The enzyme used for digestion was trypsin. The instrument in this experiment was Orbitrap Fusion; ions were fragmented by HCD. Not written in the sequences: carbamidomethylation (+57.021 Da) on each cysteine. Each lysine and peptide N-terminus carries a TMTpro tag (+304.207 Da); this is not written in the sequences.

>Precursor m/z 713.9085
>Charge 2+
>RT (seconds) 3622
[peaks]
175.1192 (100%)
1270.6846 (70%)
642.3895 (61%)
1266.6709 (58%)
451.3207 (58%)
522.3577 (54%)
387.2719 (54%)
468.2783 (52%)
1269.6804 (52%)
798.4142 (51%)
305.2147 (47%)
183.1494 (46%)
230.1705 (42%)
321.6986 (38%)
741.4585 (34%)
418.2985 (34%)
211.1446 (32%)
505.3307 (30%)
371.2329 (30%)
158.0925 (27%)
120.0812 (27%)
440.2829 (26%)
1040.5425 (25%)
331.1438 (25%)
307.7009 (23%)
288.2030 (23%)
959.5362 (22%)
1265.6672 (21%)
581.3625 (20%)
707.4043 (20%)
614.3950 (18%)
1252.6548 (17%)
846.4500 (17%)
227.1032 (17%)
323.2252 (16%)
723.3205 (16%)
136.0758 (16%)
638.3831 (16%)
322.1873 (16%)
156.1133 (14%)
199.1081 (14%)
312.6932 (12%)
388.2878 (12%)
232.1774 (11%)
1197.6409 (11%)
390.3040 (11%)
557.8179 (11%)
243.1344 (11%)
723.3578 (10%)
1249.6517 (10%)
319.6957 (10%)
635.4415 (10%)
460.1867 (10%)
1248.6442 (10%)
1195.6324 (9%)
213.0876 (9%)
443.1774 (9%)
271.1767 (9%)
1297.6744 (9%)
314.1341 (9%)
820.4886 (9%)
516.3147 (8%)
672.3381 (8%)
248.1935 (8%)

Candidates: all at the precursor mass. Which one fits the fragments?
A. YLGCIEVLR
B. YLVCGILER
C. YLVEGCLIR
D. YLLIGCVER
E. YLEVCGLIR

A

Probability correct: 0.99
Fragment assignments: 175.1192 is y1, 387.2719 is y3, 468.2783 is b1, 798.4142 is b4, 305.2147 is tag ion, 158.0925 is y1-NH3, 440.2829 is a1, 1040.5425 is b6, 331.1438 is LGC internal, 288.2030 is y2, 959.5362 is y8, 581.3625 is b2, 846.4500 is y7, 136.0758 is imm Y, 638.3831 is b3, 460.1867 is GCIE internal, 271.1767 is y2-NH3, 516.3147 is y4